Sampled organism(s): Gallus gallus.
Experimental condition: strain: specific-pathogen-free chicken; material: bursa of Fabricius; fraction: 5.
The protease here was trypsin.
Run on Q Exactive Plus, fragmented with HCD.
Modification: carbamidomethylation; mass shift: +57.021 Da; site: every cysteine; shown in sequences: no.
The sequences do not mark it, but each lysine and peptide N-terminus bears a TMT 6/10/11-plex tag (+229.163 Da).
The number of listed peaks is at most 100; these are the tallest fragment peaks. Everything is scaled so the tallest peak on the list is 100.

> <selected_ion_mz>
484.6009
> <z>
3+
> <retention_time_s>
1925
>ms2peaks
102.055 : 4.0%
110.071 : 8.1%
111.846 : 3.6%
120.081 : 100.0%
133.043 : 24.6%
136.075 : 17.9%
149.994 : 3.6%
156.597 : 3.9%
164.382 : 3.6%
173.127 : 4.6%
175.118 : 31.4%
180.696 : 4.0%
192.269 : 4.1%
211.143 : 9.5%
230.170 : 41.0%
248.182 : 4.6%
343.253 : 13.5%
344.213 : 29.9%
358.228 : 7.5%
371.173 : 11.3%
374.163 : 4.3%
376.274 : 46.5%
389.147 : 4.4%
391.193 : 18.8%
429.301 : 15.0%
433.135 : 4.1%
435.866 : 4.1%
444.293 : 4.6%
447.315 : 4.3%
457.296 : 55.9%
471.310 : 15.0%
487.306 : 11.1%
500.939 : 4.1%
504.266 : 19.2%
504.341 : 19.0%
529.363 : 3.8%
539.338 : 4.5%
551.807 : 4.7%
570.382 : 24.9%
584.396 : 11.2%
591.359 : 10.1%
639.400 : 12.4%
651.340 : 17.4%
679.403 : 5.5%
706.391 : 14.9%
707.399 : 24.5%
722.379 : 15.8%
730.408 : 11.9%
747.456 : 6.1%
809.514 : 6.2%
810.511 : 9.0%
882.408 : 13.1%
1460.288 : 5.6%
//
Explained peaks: 175.12: y_1, 391.19: y_3, 651.34: y_5, 722.38: y_6, 882.41: y_7, 344.21: b_1, 457.30: b_2, 570.38: b_3, 730.41: b_4, 374.16: y_3-NH3, 429.30: a_2, 120.08: F immonium, 133.04: C(cam) immonium, 230.17: intact tag
ID: NLICAFLTDR
Confidence: 0.99
Modifications: only the fixed ones | Mass error: +0.2 ppm | Backbone bonds with an ion: 7 of 9 | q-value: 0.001 | Measured neutral mass: 1450.781 Da | Stretches of unproven order: F6-L7, T8-D9